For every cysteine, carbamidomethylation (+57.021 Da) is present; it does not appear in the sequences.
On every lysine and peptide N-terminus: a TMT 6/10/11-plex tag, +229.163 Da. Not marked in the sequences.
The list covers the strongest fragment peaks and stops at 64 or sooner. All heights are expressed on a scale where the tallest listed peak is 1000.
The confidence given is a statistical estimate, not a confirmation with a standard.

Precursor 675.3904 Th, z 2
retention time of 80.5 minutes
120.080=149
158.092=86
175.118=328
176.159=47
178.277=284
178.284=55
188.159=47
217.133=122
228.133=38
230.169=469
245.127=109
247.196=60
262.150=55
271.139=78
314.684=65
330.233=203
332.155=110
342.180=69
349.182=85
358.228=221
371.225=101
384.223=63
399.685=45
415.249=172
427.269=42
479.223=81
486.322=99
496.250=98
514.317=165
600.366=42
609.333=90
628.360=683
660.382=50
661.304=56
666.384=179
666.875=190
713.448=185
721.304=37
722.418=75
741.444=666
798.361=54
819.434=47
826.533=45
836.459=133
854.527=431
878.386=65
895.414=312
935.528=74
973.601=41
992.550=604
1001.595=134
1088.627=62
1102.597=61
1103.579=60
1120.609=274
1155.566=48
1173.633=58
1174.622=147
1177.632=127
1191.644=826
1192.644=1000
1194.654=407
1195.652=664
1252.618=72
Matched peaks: 628.360 -> b4, 741.444 -> b5, 992.550 -> y9, 230.169 -> whole tag, 854.527 -> b6, 175.118 -> y1, 358.228 -> b1, 330.233 -> a1, 666.875 -> precursor-17(2+), 713.448 -> a5, 666.384 -> precursor-18(2+), 415.249 -> b2, 514.317 -> b3, 120.080 -> imm F, 1001.595 -> b7, 836.459 -> y7, 332.155 -> y3-17, 245.127 -> y2-17, 486.322 -> a3, 496.250 -> y4, 609.333 -> y5, 158.092 -> y1-17, 349.182 -> y3, 479.223 -> y4-17, 271.139 -> GVN internal, 722.418 -> y6, 935.528 -> y8, 384.223 -> GVNL internal, 1088.627 -> b8, 262.150 -> y2, 819.434 -> y7-17, 826.533 -> a6, 600.366 -> a4, 973.601 -> a7, 228.133 -> NL internal
Ranked matches: {"QGVNLLFSSR": "99%"}
Chemical formula: C57[13C]4H101N16[15N]O17
Mass error: -0.3 ppm
Matched intensity: 54%
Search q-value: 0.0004
Precursor neutral mass: 1348.766 Da
Specificity: one end was not made by the enzyme
Residues whose order the peaks leave open: none

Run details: The study's record names Canis lupus familiaris and Angiostrongylus vasorum. The sample: material: serum; health: healthy; tmt channels: Angiostrongylus vasorum ESP-treated and PBS control, 5 dogs each; extract: post-polymer N-terminal peptides (TAILS). Protein cleavage by trypsin. For these measurements the instrument was Orbitrap Fusion Lumos and fragmentation was done by HCD.